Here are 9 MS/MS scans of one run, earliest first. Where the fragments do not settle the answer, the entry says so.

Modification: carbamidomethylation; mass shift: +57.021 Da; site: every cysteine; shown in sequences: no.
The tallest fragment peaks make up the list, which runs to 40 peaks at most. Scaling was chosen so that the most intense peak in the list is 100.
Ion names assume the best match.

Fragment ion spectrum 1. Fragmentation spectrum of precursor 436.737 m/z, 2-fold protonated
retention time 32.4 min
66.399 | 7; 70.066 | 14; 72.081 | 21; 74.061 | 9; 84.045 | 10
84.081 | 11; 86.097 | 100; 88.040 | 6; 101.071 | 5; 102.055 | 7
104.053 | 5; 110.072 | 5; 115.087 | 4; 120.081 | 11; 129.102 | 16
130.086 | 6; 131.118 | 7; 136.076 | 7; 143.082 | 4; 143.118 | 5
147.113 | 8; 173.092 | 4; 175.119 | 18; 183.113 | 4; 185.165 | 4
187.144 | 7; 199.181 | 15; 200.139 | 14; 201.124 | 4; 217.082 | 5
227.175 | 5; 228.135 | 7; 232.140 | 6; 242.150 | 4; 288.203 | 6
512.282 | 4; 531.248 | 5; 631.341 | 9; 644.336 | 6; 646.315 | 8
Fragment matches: 70.066 is imm(P); 86.097 is imm(L/I); 88.040 is imm(D); 175.119 is y(1); 183.113 is internal IS-H2O; 199.181 is internal LI-CO; 200.139 is a(2); 201.124 is internal IS; 227.175 is internal LI; 228.135 is b(2); 232.140 is y(2); 531.248 is y(5); 644.336 is y(6)
Proposed sequence: NLISPDGR selected as M+1
Confidence: 0.40

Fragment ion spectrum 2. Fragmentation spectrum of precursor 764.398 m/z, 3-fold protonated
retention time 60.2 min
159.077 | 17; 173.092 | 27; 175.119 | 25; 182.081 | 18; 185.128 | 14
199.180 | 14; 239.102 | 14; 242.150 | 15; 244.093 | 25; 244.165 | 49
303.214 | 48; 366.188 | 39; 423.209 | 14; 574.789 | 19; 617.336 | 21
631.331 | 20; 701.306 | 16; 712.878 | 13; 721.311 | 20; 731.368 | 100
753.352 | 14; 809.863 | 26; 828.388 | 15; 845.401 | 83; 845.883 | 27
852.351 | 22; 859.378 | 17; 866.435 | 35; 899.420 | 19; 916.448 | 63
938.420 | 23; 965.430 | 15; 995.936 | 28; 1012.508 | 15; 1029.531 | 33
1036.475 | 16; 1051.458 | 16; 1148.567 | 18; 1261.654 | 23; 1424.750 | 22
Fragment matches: 159.077 is b(2); 175.119 is y(1); 185.128 is internal LA; 303.214 is y(2); 366.188 is y(6)^2; 423.209 is y(7)^2; 574.789 is b(12)^2; 631.331 is b(13)^2; 712.878 is y(13)^2; 731.368 is y(6); 753.352 is b(8); 828.388 is y(7)-NH3; 866.435 is b(9); 899.420 is y(8)-NH3; 916.448 is y(8); 1012.508 is y(9)-NH3; 1029.531 is y(9); 1148.567 is b(12); 1261.654 is b(13); 1424.750 is y(13)
Proposed sequence: ASGTEAVHLPQGLLANPESDKR selected as M+1
Confidence: 0.90
Elemental formula: C97H160N30O34
Share of listed intensity explained: 54%
Protein: PPi-type phosphoenolpyruvate carboxykinase lobe 2 domain-containing protein (GL50803_00101278, A8BEQ2)

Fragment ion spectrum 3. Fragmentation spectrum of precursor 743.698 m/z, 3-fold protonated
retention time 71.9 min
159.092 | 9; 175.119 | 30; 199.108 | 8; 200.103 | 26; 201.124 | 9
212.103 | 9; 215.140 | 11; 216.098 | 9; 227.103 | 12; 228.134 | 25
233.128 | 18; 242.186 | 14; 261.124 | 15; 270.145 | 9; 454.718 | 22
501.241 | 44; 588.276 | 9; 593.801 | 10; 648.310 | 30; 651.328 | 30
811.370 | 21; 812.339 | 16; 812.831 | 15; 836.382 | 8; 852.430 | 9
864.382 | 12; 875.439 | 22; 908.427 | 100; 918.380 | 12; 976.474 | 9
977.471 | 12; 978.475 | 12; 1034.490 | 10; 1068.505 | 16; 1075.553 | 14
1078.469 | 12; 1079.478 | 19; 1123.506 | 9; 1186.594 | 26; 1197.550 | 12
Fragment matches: 175.119 is y(1); 242.186 is b(2); 454.718 is y(7)^2; 501.241 is y(4); 588.276 is internal PFTNQ; 648.310 is y(5); 811.370 is y(6); 908.427 is y(7)
Proposed sequence: IKPFTNQFESQPYFPNDR selected as M+1
Confidence: 0.90
Elemental formula: C103H146N26O30
Share of listed intensity explained: 38%
Protein: Aldose reductase (GL50803_009008, A8BLJ4)

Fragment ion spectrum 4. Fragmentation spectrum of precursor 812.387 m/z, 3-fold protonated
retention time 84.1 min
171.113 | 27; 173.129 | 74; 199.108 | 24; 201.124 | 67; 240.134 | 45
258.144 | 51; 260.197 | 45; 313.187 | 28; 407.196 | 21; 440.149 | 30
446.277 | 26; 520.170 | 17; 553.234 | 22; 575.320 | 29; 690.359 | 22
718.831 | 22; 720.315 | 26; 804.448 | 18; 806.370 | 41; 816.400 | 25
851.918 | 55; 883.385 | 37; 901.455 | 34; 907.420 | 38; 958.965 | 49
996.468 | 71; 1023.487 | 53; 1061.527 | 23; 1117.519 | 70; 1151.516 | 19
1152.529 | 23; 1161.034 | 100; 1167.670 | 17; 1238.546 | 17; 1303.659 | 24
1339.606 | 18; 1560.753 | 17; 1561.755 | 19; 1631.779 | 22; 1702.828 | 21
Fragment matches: 171.113 is internal VA; 173.129 is a(2); 201.124 is b(2); 240.134 is b(3)-H2O; 258.144 is b(3); 260.197 is y(2); 446.277 is y(3); 575.320 is y(4); 806.370 is precursor-NH3^3; 816.400 is y(13)^2; 851.918 is y(14)^2; 901.455 is y(15)^2; 958.965 is y(16)^2; 1023.487 is y(17)^2; 1117.519 is y(19)^2; 1152.529 is y(20)-NH3^2; 1161.034 is y(20)^2; 1303.659 is y(10); 1560.753 is y(12); 1561.755 is y(12)+i; 1631.779 is y(13); 1702.828 is y(14)
Proposed sequence: ISGMEDVAAEQNKEEIDEWLK selected as M+1
Confidence: 0.99
Elemental formula: C104H164N26O39S
Share of listed intensity explained: 66%
Protein: Zinc finger domain-containing protein (GL50803_0035670, A8BCP1)

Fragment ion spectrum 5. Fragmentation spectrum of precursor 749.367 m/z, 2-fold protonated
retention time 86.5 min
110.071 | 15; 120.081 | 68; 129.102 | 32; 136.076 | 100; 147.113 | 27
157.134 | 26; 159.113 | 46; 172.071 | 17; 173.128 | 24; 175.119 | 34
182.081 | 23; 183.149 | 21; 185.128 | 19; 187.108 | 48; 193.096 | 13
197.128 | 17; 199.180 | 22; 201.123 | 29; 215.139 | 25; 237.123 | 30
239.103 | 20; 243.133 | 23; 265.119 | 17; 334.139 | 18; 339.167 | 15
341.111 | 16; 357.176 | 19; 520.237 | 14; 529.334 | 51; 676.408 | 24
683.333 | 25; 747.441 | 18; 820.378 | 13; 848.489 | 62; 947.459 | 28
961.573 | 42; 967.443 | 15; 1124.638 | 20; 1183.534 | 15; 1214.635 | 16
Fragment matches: 120.081 is imm(F); 173.128 is a(2); 175.119 is y(1); 201.123 is b(2); 820.378 is y(7); 967.443 is y(8)
Proposed sequence: LSLTDFTLNSDDR selected as M+1
Confidence: 0.85
Elemental formula: C63H101N17O25
Share of listed intensity explained: 16%
Protein: Vacuolar protein sorting 4b (GL50803_0016795, A0A644FA59)

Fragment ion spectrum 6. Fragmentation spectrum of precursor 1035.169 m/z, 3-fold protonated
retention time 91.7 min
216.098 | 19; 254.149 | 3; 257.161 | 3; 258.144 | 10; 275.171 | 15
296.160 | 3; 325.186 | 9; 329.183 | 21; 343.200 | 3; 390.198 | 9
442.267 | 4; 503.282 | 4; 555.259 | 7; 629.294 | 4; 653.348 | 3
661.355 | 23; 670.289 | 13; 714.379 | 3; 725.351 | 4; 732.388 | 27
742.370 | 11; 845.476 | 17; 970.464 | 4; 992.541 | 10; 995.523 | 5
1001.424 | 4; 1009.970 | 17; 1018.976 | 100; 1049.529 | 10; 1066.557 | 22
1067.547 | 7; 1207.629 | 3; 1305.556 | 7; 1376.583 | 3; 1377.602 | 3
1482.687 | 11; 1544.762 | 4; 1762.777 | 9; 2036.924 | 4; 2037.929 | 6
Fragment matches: 216.098 is b(2); 254.149 is internal PVG; 257.161 is y(2)-H2O; 258.144 is y(2)-NH3; 275.171 is y(2); 296.160 is internal PPT; 325.186 is internal APVG; 329.183 is b(3); 343.200 is internal LAGT; 390.198 is y(3); 442.267 is b(4); 503.282 is y(4); 555.259 is internal PPTCV; 661.355 is y(6); 670.289 is internal PPTCVD; 714.379 is y(7)-H2O; 725.351 is b(7)-NH3; 732.388 is y(7); 742.370 is b(7); 845.476 is y(8); 970.464 is y(17)^2; 992.541 is y(9); 995.523 is b(10); 1009.970 is y(18)-H2O^2; 1018.976 is y(18)^2; 1049.529 is b(11)-NH3; 1066.557 is b(11); 1207.629 is y(11); 1482.687 is y(13); 2036.924 is y(18); 2037.929 is y(18)+i
Proposed sequence: SQIINDAPVGAPPTCVDCNTFLAGTLDQK selected as M+1
Confidence: 0.99
Elemental formula: C132H212N36O46S2
Share of listed intensity explained: 90%
Protein: Uncharacterized protein (GL50803_0014921, A8BBR3)

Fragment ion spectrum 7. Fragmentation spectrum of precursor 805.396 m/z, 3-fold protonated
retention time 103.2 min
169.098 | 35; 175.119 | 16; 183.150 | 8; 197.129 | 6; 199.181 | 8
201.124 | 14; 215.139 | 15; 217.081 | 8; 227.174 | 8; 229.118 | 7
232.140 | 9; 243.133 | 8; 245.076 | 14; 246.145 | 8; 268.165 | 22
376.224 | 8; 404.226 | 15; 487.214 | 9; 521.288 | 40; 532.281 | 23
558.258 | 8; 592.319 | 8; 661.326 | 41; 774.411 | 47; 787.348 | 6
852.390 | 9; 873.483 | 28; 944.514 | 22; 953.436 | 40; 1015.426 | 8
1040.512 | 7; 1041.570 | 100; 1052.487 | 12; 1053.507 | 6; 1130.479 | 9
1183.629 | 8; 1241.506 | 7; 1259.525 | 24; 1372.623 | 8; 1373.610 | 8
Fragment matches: 169.098 is internal PA; 175.119 is y(1); 201.124 is internal ID-CO; 215.139 is internal EL-CO; 217.081 is internal DE-CO; 229.118 is internal ID; 232.140 is y(2); 243.133 is internal EL; 245.076 is internal DE; 268.165 is internal PAV; 404.226 is y(4); 521.288 is y(10)^2; 532.281 is y(5); 661.326 is y(6); 774.411 is y(7); 873.483 is y(8); 944.514 is y(9); 1041.570 is y(10); 1130.479 is b(10); 1241.506 is b(11)-H2O; 1259.525 is b(11); 1372.623 is b(12)
Proposed sequence: YGASNVM[+15.9949]YIDELPAVLEQTAGR selected as M+1
Confidence: 0.99
Elemental formula: C105H165N27O36S
Share of listed intensity explained: 74%
Protein: Xaa-Pro dipeptidase (GL50803_0017327, A8BK79)

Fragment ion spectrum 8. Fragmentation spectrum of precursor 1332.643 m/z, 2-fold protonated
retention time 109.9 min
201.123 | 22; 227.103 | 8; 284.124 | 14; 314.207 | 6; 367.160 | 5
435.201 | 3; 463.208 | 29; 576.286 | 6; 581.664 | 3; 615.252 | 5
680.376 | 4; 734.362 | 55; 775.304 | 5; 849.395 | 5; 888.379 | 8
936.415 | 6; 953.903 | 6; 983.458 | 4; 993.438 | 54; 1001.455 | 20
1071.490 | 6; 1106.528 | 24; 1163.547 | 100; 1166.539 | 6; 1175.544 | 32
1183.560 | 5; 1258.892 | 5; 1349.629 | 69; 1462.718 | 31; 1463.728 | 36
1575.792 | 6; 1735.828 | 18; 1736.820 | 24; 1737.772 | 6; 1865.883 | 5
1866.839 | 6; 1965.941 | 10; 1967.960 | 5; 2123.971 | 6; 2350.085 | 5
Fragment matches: 201.123 is b(2); 227.103 is internal PE; 284.124 is internal PEG; 314.207 is b(3); 463.208 is y(4); 576.286 is y(5); 734.362 is y(7); 849.395 is y(8); 936.415 is y(9); 983.458 is y(18)^2; 993.438 is y(10); 1106.528 is y(11); 1163.547 is y(12); 1166.539 is y(22)-H2O^2; 1175.544 is y(22)^2; 1183.560 is b(11)-H2O; 1349.629 is y(13); 1462.718 is y(14); 1463.728 is y(14)+i; 1575.792 is y(15); 1735.828 is y(16); 1736.820 is y(16)+i; 2123.971 is y(20); 2350.085 is y(22)
Proposed sequence: SLLPEGTTECILWGLGSDGTIGACR selected as M+1
Confidence: 0.99
Elemental formula: C113H183N31O39S2
Share of listed intensity explained: 85%
Protein: pyruvate dehydrogenase (NADP(+)) (GL50803_00114609, E2RTZ1)

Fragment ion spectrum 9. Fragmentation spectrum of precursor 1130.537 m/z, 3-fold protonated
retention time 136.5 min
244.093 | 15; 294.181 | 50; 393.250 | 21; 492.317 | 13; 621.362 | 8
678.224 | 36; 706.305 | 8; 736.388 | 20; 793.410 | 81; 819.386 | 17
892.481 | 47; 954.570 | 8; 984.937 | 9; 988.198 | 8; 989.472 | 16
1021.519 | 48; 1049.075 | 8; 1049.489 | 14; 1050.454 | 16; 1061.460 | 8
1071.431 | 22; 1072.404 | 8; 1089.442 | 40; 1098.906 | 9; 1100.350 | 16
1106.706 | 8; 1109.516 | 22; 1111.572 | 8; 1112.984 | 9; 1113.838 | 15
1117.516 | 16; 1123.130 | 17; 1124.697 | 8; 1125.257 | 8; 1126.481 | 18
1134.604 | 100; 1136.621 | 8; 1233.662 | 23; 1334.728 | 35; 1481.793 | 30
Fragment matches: 244.093 is internal NE; 294.181 is y(2); 393.250 is y(3); 492.317 is y(4); 621.362 is y(5); 678.224 is b(6); 736.388 is y(6); 793.410 is y(7); 892.481 is y(8); 1021.519 is y(9); 1071.431 is b(10)-H2O; 1072.404 is b(10)-NH3; 1089.442 is b(10); 1134.604 is y(10); 1233.662 is y(11); 1334.728 is y(12); 1481.793 is y(13)
Proposed sequence: AMECDAPNTVFVNESEIFTVIEVGDEVVFK selected as M+1
Confidence: 0.90
Elemental formula: C150H230N34O51S2
Share of listed intensity explained: 69%
Protein: Pyruvate kinase (GL50803_003206, A8BW44)

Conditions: Origin (species): Giardia lamblia ATCC 50803. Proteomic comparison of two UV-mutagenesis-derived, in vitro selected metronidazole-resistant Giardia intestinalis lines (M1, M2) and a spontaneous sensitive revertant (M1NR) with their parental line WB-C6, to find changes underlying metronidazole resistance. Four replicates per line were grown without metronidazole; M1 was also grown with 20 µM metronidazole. The sample: material: trophozoite cells; medium: TYI-S-33; strain: WB-C6; genotype: parental, metronidazole sensitive. Proteolysis: trypsin. Mass spectrometer Q Exactive Plus, fragmentation HCD.